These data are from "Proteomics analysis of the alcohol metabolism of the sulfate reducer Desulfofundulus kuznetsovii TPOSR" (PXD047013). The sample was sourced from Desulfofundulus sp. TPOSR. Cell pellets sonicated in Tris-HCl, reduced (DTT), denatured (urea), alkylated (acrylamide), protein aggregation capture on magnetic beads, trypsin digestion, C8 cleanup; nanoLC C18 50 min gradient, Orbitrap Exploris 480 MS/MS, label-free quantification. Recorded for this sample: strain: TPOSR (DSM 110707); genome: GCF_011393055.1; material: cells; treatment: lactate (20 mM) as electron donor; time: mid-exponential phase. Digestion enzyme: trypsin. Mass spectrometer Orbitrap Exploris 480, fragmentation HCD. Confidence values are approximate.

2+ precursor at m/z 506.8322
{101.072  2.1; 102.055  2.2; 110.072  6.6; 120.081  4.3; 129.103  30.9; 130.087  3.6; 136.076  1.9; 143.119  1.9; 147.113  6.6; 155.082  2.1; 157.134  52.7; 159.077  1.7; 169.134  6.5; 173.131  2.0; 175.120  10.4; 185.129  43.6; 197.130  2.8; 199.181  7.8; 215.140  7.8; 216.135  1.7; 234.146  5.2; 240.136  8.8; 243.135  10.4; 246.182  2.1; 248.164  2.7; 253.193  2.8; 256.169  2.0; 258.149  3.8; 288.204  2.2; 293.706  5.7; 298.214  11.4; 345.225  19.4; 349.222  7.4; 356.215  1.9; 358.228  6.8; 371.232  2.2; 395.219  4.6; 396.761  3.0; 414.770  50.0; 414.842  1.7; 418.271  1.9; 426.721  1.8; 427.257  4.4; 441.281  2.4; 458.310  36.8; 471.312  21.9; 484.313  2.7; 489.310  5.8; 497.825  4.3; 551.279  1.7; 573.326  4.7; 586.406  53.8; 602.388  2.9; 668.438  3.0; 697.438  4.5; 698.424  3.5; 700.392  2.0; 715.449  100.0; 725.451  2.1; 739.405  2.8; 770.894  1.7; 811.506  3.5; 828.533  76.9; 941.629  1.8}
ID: ALIEKLGLR - 0.99
Calculated monoisotopic mass: 1011.6441 Da; Error: +5.7 ppm; Matched intensity: 79%; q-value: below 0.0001
Labelled peaks: 715.449 (y6), 828.533 (y7), 586.406 (y5), 157.134 (a2), 414.770 (y7++), 185.129 (b2), 458.310 (y4), 471.312 (y8++), 345.225 (y3), 298.214 (b3), 175.120 (y1), 243.135 (internal IE), 215.140 (internal IE-CO), 349.222 (y6-H2O++), 358.228 (y6++), 293.706 (y5++), 697.438 (y6-H2O), 427.257 (b4), 497.825 (prec-H2O++), 811.506 (y7-NH3), 698.424 (y6-NH3), 668.438 (b6), 484.313 (internal LIEK), 441.281 (y4-NH3), 102.055 (E immonium), 288.204 (y2), 371.232 (internal IEK)